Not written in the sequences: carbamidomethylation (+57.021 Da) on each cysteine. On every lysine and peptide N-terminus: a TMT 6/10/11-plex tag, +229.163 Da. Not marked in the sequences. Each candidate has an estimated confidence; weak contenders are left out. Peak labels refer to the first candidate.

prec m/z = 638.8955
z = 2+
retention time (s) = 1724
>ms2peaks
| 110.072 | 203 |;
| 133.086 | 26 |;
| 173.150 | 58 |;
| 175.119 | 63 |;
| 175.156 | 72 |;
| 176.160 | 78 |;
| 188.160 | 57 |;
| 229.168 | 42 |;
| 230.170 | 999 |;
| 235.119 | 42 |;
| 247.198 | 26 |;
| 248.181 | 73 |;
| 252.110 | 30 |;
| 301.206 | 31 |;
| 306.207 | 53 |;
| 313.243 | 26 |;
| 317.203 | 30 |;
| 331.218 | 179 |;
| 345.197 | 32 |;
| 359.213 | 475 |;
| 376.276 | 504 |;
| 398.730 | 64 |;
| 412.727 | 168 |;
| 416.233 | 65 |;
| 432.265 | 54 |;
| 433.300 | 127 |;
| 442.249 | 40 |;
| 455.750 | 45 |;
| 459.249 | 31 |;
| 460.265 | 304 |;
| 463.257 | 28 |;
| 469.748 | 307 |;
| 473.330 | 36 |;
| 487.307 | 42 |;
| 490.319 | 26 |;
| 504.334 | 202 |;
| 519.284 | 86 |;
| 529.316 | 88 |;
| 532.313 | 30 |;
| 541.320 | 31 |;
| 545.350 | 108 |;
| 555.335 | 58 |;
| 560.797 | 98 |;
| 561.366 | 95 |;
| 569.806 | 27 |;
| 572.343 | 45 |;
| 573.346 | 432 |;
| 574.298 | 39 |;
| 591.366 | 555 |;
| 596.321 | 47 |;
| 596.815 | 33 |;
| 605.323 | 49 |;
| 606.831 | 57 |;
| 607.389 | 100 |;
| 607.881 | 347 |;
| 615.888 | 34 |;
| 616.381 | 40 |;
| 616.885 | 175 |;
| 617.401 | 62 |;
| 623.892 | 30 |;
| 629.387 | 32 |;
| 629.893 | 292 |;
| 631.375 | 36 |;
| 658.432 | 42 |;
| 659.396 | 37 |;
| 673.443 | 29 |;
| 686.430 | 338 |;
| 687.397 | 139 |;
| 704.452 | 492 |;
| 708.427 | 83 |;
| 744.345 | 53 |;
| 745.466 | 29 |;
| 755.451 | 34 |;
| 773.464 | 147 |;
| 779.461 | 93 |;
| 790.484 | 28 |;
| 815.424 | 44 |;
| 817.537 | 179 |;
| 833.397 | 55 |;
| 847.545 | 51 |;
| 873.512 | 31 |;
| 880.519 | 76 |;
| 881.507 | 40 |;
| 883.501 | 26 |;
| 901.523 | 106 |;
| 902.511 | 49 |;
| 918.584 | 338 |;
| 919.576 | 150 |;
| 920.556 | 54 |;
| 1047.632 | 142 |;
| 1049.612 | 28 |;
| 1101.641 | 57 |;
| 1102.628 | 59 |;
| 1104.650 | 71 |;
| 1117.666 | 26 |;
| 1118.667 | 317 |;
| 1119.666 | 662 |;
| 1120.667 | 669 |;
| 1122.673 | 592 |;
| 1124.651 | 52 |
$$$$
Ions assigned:
376.276 → y(1) +K
504.334 → y(2) +Q
591.366 → y(3) +S
704.452 → y(4) +L
817.537 → y(5) +I
918.584 → y(6) +T
359.213 → b(1) +E
460.265 → b(2) +T
573.346 → b(3) +I
686.430 → b(4) +L
773.464 → b(5) +S
901.523 → b(6) +Q
487.307 → y(2)-NH3
442.249 → b(2)-H2O
555.335 → b(3)-H2O
755.451 → b(5)-H2O
883.501 → b(6)-H2O
331.218 → a(1)
432.265 → a(2)
545.350 → a(3)
658.432 → a(4)
745.466 → a(5)
629.893 → precursor-H2O^2
230.170 → cleaved tag
Peptide candidates:
1. ETILSQK: 0.99
Precursor error: -3.1 ppm | Source protein: Neuronal pentraxin-1 (Nptx1, Q62443) | Location: 70-76

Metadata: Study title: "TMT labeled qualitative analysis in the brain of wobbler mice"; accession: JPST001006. The sample originates from Mus musculus. The sample: material: brain; tmt mix: wobbler and wild type; fraction: 12. Enzymatic digestion was performed using trypsin. These spectra were measured on Q Exactive.